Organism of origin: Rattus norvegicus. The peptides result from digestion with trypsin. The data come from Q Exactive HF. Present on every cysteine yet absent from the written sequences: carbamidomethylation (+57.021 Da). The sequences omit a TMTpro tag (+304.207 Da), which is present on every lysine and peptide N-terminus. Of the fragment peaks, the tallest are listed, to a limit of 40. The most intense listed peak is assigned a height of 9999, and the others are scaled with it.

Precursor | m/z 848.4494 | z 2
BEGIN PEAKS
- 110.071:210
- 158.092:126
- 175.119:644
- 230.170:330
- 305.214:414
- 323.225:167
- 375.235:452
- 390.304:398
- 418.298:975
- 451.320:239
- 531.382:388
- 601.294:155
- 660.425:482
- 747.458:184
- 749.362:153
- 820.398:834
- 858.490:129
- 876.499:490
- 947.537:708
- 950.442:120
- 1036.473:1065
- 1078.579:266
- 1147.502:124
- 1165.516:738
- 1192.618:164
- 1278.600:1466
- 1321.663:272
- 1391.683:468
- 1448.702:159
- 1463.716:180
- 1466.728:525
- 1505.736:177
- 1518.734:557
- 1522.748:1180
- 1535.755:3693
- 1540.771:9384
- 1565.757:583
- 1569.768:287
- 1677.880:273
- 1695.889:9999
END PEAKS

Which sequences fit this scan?
1. LLESEAMNESLR (99%)

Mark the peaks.
y(1)-NH3 158.092, y(1) 175.119, cleaved tag 305.214, y(3) 375.235, a(1) 390.304, b(1) 418.298, b(2) 531.382, y(5)-NH3 601.294, b(3) 660.425, b(4) 747.458, y(6) 749.362, y(7) 820.398, b(5)-H2O 858.490, b(5) 876.499, b(6) 947.537, y(9) 1036.473, b(7) 1078.579, y(10)-H2O 1147.502, y(10) 1165.516, b(8) 1192.618, y(11) 1278.600, b(9) 1321.663, p 1695.889

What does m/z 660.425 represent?
For m/z 660.425, the assignment is b(3): the first 3 residues (LLE), charge 1+.

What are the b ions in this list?
b1, b2, b3, b4, b5, b6, b7, b8 and b9.